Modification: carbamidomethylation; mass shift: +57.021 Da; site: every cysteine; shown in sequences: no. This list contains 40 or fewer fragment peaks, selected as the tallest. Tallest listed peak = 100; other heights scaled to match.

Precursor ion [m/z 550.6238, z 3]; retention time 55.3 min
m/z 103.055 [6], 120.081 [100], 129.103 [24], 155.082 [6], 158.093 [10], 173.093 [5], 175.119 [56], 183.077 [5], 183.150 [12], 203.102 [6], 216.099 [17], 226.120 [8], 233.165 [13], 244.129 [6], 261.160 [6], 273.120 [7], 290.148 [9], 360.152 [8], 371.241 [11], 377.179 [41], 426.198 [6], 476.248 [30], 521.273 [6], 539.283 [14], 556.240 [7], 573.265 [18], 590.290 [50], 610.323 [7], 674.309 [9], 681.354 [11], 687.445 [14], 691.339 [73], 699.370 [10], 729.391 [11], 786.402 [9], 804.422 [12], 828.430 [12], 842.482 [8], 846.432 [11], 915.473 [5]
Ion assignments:
- y1, 175.119
- y2, 290.148
- y3, 377.179
- y4, 476.248
- y5, 590.290
- y6, 691.339
- y7, 804.422
- b7, 699.370
- b8, 846.432
- y1-NH3, 158.093
- y2-NH3, 273.120
- y3-NH3, 360.152
- y5-NH3, 573.265
- y6-NH3, 674.309
- b2-H2O, 183.077
- b4-H2O, 426.198
- b5-H2O, 539.283
- b6-H2O, 610.323
- b7-H2O, 681.354
- b8-H2O, 828.430
- a2, 173.093
- int. TN, 216.099
- int. FL-CO, 233.165
- int. DK, 244.129
- int. FL, 261.160
- Imm-F, 120.081
ID: EADKIAAFLTNVSDR
Est. probability: 99%
Modified residues: none | Monoisotopic mass: 1648.8420 Da | Error: +4.6 ppm | Share of listed intensity explained: 81% | Order not shown by the fragments: E1-A7

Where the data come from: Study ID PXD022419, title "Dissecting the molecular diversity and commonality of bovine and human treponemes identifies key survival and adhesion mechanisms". Conditions of this sample: material: cell pellet. The sample was digested using trypsin. Instrument for these spectra: Q Exactive.